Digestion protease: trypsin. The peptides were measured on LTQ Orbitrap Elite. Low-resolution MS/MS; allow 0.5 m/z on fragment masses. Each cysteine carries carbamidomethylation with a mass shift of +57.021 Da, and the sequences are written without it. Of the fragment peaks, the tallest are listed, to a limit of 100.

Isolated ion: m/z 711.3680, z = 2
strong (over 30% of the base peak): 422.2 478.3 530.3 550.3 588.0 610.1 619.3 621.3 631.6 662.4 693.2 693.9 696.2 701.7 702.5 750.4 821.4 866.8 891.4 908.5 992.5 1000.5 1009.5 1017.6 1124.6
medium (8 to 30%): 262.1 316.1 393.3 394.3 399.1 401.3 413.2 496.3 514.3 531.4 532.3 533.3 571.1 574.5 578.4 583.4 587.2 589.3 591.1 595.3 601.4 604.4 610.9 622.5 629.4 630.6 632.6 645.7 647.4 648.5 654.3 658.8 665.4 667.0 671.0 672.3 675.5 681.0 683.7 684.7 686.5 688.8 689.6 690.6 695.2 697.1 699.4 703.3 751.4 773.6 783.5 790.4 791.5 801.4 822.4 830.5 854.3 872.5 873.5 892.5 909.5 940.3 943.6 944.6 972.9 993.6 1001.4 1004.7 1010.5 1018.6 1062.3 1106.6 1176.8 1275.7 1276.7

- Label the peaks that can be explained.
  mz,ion
422.2,y3
550.3,y4
621.3,y5
750.4,y6
821.4,y7
908.5,y8
1009.5,y9
1124.6,y10
619.3,y11++
413.2,b4
514.3,b5
601.4,b6
672.3,b7
801.4,b8
872.5,b9
1000.5,b10
1275.7,b12
532.3,y4-H2O
496.3,b5-H2O
654.3,b7-H2O
783.5,b8-H2O
702.5,precursor-H2O++
751.4,y6 isotope
822.4,y7 isotope
873.5,b9 isotope
909.5,y8 isotope
1001.4,b10 isotope
1010.5,y9 isotope
1276.7,b12 isotope

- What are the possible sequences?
  LALDTSAEAQFQK (very high, 99%)

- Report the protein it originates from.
  p22 protein (Tb06.4M18.910, Q584R4), residues 154 to 166.

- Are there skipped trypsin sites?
  No.